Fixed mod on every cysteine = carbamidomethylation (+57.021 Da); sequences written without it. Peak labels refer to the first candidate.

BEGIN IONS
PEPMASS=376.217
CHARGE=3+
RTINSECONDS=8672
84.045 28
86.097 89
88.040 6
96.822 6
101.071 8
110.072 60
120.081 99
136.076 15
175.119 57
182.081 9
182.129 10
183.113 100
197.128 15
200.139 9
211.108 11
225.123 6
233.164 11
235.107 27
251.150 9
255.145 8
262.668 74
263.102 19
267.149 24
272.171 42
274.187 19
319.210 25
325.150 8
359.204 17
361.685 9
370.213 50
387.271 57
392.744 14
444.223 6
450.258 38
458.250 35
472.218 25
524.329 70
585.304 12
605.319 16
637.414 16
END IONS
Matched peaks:
y1: 175.12
y2: 274.19
y3: 387.27
y4: 524.33
y4++: 262.67
y5: 637.41
y5++: 319.21
y6++: 392.74
y7++: 450.26
b2-NH3: 211.11
b3-H2O: 325.15
b4-H2O: 472.22
b5-H2O: 585.30
b6-H2O++: 361.69
a1: 101.07
a2: 200.14
parent-H2O+++: 370.21
int. DF-CO: 235.11
int. IH: 251.15
int. DF: 263.10
immonium Q-NH3: 84.05
immonium L/I: 86.10
immonium D: 88.04
immonium H: 110.07
immonium F: 120.08
Candidate peptides:
1. QVDFIHLVR 99%
Molecular formula: C52H83N15O13 | Calculated monoisotopic mass: 1125.6295 Da | Intensity explained: 72% | Cleavages seen: 7 of 8 | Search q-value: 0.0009 | Precursor neutral mass: 1125.629 Da | Termini: one end was not made by the enzyme

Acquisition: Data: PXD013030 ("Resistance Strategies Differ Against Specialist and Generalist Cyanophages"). Sample conditions: organism: Synechococcus; treatment: cyanophage infection. Proteolytic enzyme: trypsin. Spectra from Q Exactive, fragmentation method HCD.